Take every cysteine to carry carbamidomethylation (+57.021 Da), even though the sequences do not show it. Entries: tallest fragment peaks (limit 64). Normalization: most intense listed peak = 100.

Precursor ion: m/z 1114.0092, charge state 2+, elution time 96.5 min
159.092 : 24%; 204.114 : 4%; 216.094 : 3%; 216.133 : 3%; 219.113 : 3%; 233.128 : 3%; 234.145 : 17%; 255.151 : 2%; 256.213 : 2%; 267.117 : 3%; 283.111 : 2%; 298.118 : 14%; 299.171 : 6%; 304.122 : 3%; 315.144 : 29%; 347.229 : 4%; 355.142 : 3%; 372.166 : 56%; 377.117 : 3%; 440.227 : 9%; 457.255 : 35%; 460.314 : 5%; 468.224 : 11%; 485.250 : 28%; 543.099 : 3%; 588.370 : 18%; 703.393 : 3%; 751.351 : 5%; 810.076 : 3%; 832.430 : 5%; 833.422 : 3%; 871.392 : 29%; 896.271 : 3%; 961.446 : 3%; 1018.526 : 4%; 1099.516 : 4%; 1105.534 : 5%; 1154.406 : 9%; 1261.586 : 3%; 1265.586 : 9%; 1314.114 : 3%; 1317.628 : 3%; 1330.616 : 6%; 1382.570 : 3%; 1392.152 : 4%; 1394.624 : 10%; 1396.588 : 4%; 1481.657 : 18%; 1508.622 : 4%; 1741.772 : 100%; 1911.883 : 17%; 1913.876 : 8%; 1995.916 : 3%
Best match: WQGLPYSECSWEDGALISK with an M+1 precursor
P(correct): 90%
Not ruled out: none found
Chemical formula: C100H144N24O32S
Monoisotopic mass: 2225.0099 Da
Share of listed intensity explained: 80%
Cleavages seen: 13 of 18
Protein: Chromodomain-helicase-DNA-binding protein 1 (CHD1, O14646)
Location: 413-431
Taxon: Homo sapiens
Precursor neutral mass: 2226.004 Da (M+1 peak)
Order taken from the database: W1-Q2, P5-Y6, C9-S10, G14-A15, S18-K19
Explained peaks:
mz,ion
159.092,immonium W
216.133,y2-H2O
234.145,y2
298.118,b2-NH3
299.171,int QGL
315.144,b2
347.229,y3
355.142,b3-NH3
372.166,b3
457.255,a4
460.314,y4
468.224,b4-NH3
485.250,b4
588.370,y6
703.393,y7
832.430,y8
871.392,y15 2+
961.446,b8
1018.526,y9
1265.586,y11
1394.624,y12
1481.657,y13
1741.772,y15
1911.883,y17

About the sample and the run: The sample analysed here came from Homo sapiens. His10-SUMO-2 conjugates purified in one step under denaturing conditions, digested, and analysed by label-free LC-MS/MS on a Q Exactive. Conditions of this sample: strain: U2OS; treatment: hydroxyurea; time: 24 h; extract: His10-SUMO-2 conjugate purification (denaturing). Digestion was done with trypsin. The peptide ions were fragmented by HCD.